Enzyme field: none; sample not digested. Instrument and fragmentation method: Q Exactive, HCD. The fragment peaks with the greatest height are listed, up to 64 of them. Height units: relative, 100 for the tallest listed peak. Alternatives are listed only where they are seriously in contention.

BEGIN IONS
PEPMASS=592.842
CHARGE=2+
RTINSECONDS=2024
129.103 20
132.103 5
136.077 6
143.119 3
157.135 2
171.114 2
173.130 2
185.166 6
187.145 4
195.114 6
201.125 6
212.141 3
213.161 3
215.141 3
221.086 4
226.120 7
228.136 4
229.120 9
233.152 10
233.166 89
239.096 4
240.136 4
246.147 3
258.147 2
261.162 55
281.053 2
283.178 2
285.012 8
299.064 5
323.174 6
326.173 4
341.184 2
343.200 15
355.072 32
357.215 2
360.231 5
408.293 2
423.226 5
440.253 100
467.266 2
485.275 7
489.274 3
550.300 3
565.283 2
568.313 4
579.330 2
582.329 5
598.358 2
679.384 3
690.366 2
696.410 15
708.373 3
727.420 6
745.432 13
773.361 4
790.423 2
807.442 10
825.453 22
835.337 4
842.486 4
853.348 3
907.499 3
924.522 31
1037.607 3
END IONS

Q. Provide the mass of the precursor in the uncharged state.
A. The value is 1183.669 Da, the product of (m/z − 1.00728) and 2.

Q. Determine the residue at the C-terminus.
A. Valine, written V.

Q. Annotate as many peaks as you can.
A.
| m/z | ion |
|---|---|
| 246.147 | y2 |
| 343.200 | y3 |
| 440.253 | y4 |
| 568.313 | y5 |
| 696.410 | y6 |
| 825.453 | y7 |
| 924.522 | y8 |
| 1037.607 | y9 |
| 261.162 | b2 |
| 360.231 | b3 |
| 489.274 | b4 |
| 745.432 | b6 |
| 842.486 | b7 |
| 228.136 | y2-H2O |
| 229.120 | y2-NH3 |
| 326.173 | y3-NH3 |
| 423.226 | y4-NH3 |
| 679.384 | y6-NH3 |
| 807.442 | y7-H2O |
| 907.499 | y8-NH3 |
| 727.420 | b6-H2O |
| 233.166 | a2 |
| 185.166 | int(LV-CO) |
| 195.114 | int(PP) |
| 213.161 | int(LV) |
| 226.120 | int(QP) |
| 240.136 | int(EK-H2O) |
| 258.147 | int(EK) |
| 323.174 | int(QPP) |
| 357.215 | int(VEK) |
| 485.275 | int(VEKQ) |

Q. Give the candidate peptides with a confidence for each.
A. FLVEKQPPQV (confidence 99%)

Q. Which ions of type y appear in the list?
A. y2, y3, y4, y5, y6, y7, y8 and y9.

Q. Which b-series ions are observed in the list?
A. b2, b3, b4, b6 and b7.

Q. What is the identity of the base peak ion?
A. m/z 440.253 is due to y4, that is, the last 4 residues (PPQV), charge 1+.